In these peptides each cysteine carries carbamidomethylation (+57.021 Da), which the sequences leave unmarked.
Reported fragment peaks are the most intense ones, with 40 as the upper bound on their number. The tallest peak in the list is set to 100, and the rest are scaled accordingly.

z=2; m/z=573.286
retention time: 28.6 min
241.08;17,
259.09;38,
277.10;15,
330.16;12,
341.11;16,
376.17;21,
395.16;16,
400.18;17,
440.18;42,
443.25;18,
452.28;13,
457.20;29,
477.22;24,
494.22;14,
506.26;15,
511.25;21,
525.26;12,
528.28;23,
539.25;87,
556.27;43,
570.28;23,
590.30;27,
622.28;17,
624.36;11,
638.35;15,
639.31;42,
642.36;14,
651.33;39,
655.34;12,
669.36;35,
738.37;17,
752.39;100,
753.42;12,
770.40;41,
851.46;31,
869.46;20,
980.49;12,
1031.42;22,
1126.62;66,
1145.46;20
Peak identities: y2-H2O (259.09) | y2 (277.10) | y3 (376.17) | b4 (400.18) | b5-NH3 (440.18) | internal-ITVE (443.25) | b5 (457.20) | y4 (477.22) | a6 (528.28) | b6-NH3 (539.25) | b6 (556.27) | y5 (590.30) | b7 (669.36) | b8-H2O (752.39) | b8 (770.40) | b9-H2O (851.46) | b9 (869.46) | b10-H2O (980.49)
ID: VGNEGVITVEE, 0.99
Modified residues: none
Formula: C48H80N12O20
Matched intensity: 58%
Taxon: Caulobacter vibrioides
Residues whose order the peaks leave open: V1-E4

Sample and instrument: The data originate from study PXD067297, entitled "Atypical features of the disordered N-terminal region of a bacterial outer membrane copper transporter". Source species: Caulobacter vibrioides NA1000. Experimental condition: strain: NA1000; medium: PYE. Proteolytic enzyme: trypsin. Which instrument? timsTOF Pro.